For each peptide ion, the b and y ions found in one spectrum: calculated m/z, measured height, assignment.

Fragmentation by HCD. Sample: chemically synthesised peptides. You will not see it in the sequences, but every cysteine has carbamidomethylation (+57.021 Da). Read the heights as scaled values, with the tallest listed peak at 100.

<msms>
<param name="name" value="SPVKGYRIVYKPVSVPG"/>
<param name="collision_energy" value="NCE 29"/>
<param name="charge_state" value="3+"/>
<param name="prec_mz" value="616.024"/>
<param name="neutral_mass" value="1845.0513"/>
<mz>173.092 185.092 272.160 284.160 394.724 412.255 500.801 582.332 646.380 694.906 717.909 744.440 781.956 787.956 788.441 831.490 837.490 1000.594 1163.657 1291.752</mz>
<relInt>100 6 3 9 1 3 1 5 10 3 6 10 4 9 8 3 48 4 5 4</relInt>
<assignment>"y(2)" "b(2)" "y(3)" "b(3)" "b(7)++" "b(4)" "b(9)++" "b(10)++" "b(11)++" "b(12)++" "y(13)++" "b(13)++" "y(14)++" "b(14)++" "b(7)" "y(15)++" "b(15)++" "b(9)" "b(10)" "b(11)"</assignment>
</msms>

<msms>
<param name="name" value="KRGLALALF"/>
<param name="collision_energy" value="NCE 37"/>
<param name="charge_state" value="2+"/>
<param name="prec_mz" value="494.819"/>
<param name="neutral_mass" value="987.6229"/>
<mz>166.086 263.677 279.170 285.203 320.219 355.737 412.279 455.309 526.346 639.430 710.467 823.551</mz>
<relInt>39 2 15 5 9 9 2 3 16 35 100 16</relInt>
<assignment>"y(1)" "b(5)++" "y(2)" "b(2)" "b(6)++" "b(7)++" "b(8)++" "b(4)" "b(5)" "b(6)" "b(7)" "b(8)"</assignment>
</msms>

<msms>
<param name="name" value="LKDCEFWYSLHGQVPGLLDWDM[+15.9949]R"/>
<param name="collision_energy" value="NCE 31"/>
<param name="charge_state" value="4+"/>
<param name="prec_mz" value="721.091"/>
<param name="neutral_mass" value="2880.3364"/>
<mz>175.119 242.186 312.134 322.154 357.213 369.647 426.189 437.181 490.221 517.244 555.589 559.769 623.261 646.286 715.359 738.288 768.851 770.372 793.355 832.880 851.372 870.430 882.414 930.941 951.962 959.451 964.456 979.434 1015.993 1021.477 1072.535 1118.530 1118.536 1130.049 1142.498 1229.530 1342.614 1479.673 1664.753 1763.821</mz>
<relInt>9 10 6 43 5 6 11 31 1 2 1 13 55 7 3 100 7 2 9 40 32 3 55 1 1 42 3 7 17 6 2 6 6 2 4 3 2 3 1 4</relInt>
<assignment>"y(1)" "b(2)" "y(4)++" "y(2)" "b(3)" "y(5)++" "y(6)++" "y(3)" "b(7)++" "b(4)" "b(13)+++" "y(9)++" "y(4)" "b(5)" "b(18)+++" "y(5)" "b(12)++" "y(13)++" "b(6)" "b(13)++" "y(6)" "y(15)++" "b(14)++" "b(15)++" "y(16)++" "b(16)++" "y(7)" "b(7)" "b(17)++" "y(8)" "b(18)++" "y(9)" "y(18)++" "b(19)++" "b(8)" "b(9)" "b(10)" "b(11)" "b(13)" "b(14)"</assignment>
</msms>

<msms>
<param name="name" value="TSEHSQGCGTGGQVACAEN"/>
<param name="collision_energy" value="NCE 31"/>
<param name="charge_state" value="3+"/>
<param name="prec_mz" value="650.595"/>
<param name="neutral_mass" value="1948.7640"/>
<mz>133.061 262.103 333.140 493.171 542.221 580.225 644.255 670.279 693.789 727.301 729.307 809.323 887.331 944.353 1045.400 1159.443 1287.502 1386.570</mz>
<relInt>100 14 6 6 7 12 29 6 16 7 12 6 10 10 9 7 21 9</relInt>
<assignment>"y(1)" "y(2)" "y(3)" "y(4)" "b(5)" "b(12)++" "b(13)++" "b(6)" "b(14)++" "b(7)" "b(15)++" "b(16)++" "b(8)" "b(9)" "b(10)" "b(12)" "b(13)" "b(14)"</assignment>
</msms>

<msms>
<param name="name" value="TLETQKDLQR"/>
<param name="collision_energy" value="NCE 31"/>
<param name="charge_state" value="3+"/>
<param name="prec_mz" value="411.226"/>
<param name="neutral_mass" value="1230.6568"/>
<mz>175.119 215.139 303.178 330.195 394.225 416.262 444.749 509.270 531.289 565.812 659.383 787.442 888.490</mz>
<relInt>40 42 19 7 9 42 47 100 88 45 49 18 13</relInt>
<assignment>"y(1)" "b(2)" "y(2)" "y(5)++" "y(6)++" "y(3)" "y(7)++" "y(8)++" "y(4)" "y(9)++" "y(5)" "y(6)" "y(7)"</assignment>
</msms>

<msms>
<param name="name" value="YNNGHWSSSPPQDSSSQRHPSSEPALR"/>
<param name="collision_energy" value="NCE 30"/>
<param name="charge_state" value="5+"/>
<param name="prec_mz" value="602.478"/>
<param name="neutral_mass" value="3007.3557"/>
<mz>175.119 228.650 278.114 428.730 456.293 513.594 551.936 586.237 626.973 659.324 672.367 682.855 688.335 717.346 726.371 759.400 769.887 827.401 856.452 891.430 939.956 988.483 993.511 1033.412</mz>
<relInt>10 2 11 19 20 7 3 3 53 100 10 12 13 4 14 4 33 35 8 20 39 5 3 4</relInt>
<assignment>"y(1)" "y(4)++" "b(2)" "y(8)++" "y(4)" "y(14)+++" "y(15)+++" "b(5)" "y(17)+++" "y(18)+++" "y(6)" "y(12)++" "y(19)+++" "y(20)+++" "y(13)++" "y(7)" "y(14)++" "y(15)++" "y(8)" "y(16)++" "y(17)++" "y(18)++" "y(9)" "b(9)"</assignment>
</msms>

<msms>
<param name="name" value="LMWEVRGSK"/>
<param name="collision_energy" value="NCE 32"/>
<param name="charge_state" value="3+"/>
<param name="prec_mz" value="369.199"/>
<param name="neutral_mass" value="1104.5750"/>
<mz>147.113 224.137 234.145 245.132 273.672 291.166 338.193 431.233 447.267 496.753 546.336 675.378 861.458 872.445</mz>
<relInt>10 1 2 3 6 6 4 19 7 5 53 100 35 1</relInt>
<assignment>"y(1)" "y(4)++" "y(2)" "b(2)" "y(5)++" "y(3)" "y(6)++" "y(7)++" "y(4)" "y(8)++" "y(5)" "y(6)" "y(7)" "b(7)"</assignment>
</msms>